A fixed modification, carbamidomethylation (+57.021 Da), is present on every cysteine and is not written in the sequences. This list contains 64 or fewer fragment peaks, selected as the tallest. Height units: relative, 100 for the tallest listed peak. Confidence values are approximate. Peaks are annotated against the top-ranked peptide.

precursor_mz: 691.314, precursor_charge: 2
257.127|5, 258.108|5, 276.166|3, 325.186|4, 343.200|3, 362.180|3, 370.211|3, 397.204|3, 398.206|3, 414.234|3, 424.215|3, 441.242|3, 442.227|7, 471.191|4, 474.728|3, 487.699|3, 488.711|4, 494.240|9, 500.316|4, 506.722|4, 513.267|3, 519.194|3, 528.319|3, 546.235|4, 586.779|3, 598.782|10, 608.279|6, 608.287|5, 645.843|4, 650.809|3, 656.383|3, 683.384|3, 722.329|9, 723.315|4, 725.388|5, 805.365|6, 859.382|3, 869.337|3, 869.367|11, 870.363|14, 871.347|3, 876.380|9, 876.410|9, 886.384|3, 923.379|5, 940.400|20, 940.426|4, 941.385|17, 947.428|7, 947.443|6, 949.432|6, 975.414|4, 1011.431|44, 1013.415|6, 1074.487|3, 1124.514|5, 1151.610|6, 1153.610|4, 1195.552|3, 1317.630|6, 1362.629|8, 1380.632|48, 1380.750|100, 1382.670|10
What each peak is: 276.166 y2+, 494.240 y4+, 608.279 y5+, 722.329 y6+, 869.367 y7+, 940.400 y8+, 1011.431 y9+, 1124.514 y10+, 1195.552 y11+, 258.108 b3+, 442.227 b5+, 513.267 b6+, 975.414 b10+, 805.365 y7-CH4SO+, 923.379 y8-NH3+, 424.215 b5-H2O+, 870.363 b9-H2O+, 871.347 b9-NH3+, 414.234 a5+, 947.428 a10+
Candidates:
1. AN(+0.98)ALAAM(+15.99)NNSMTR (confidence 0.98)
PTMs: deamidation on N2 and oxidation on M7
Calculated monoisotopic mass: 1380.6126 Da
Matched intensity: 33%
Bonds covered: 10 of 12
Precursor neutral mass: 1380.613 Da

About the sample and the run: Organism of origin: Chryseobacterium nematophagum. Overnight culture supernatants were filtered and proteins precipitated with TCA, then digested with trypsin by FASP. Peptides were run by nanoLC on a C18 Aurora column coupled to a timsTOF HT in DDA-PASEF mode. Proteolysis was carried out with trypsin. Spectrometer: timsTOF HT.